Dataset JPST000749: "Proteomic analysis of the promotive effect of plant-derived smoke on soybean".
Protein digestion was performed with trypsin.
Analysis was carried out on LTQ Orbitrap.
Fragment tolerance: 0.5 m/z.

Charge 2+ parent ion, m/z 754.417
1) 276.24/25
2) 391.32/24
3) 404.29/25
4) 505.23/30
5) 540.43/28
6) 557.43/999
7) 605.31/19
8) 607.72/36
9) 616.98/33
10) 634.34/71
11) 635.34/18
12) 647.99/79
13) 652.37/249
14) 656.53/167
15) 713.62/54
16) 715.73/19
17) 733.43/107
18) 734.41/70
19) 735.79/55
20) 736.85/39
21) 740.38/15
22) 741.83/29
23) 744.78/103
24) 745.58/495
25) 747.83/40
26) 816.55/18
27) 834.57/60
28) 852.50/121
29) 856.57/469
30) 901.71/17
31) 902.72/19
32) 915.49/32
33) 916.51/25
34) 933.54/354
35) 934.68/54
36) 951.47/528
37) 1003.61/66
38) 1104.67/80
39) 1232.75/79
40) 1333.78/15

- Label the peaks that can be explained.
  m/z 276.24: b2
m/z 404.29: b3
m/z 505.23: b4
m/z 540.43: y5-17
m/z 557.43: y5
m/z 616.98: y11^2+
m/z 634.34: b5-18
m/z 652.37: b5
m/z 656.53: y6
m/z 733.43: b6-18
m/z 745.58: prec-18^2+
m/z 834.57: b7-18
m/z 852.50: b7
m/z 856.57: y8
m/z 933.54: b8-18
m/z 934.68: b8-18 M+1
m/z 951.47: b8
m/z 1003.61: y9
m/z 1104.67: y10
m/z 1232.75: y11
m/z 1333.78: b12

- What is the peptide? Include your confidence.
  FQQTFVTVPATLR - confident, 99%

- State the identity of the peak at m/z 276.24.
  For m/z 276.24, the assignment is b2: the first 2 residues (FQ), charge 1+.

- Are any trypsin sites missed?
  There are none.

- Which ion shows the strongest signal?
  mz=557.43; ion=y5; description=the last 5 residues (PATLR), charge 1+